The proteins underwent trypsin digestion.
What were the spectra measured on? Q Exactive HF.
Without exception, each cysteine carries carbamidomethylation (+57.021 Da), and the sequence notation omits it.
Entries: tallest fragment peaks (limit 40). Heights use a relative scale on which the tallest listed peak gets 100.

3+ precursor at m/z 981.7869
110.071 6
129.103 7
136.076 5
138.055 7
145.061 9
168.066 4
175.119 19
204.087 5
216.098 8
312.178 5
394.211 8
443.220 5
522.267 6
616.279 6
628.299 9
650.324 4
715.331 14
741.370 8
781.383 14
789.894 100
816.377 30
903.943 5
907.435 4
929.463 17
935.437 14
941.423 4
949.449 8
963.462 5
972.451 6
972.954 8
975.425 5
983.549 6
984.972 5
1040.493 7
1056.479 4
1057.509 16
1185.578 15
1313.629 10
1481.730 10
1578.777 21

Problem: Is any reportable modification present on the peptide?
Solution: Affirmative: oxidation on M14.

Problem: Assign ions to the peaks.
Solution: 110.071 imm(H), 145.061 b2, 175.119 y1, 216.098 b3, 312.178 y2, 394.211 internal PPAQ, 443.220 y3, 522.267 internal PPAQQ, 628.299 y5, 650.324 internal PPAQQQ, 715.331 y6, 741.370 y13(2+), 781.383 y14-NH3(2+), 789.894 y14(2+), 816.377 y7, 929.463 y8, 935.437 y17(2+), 975.425 b10, 984.972 y18(2+), 1040.493 y9-NH3, 1056.479 b11-H2O, 1185.578 y10, 1313.629 y11, 1481.730 y13, 1578.777 y14

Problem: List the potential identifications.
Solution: SGASGPENFQVGSM(+15.99)PPAQQQITSGQMHR
Estimated probability: 99%

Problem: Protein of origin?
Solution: Talin-1 (TLN1, Q9Y490), residues 455 to 482.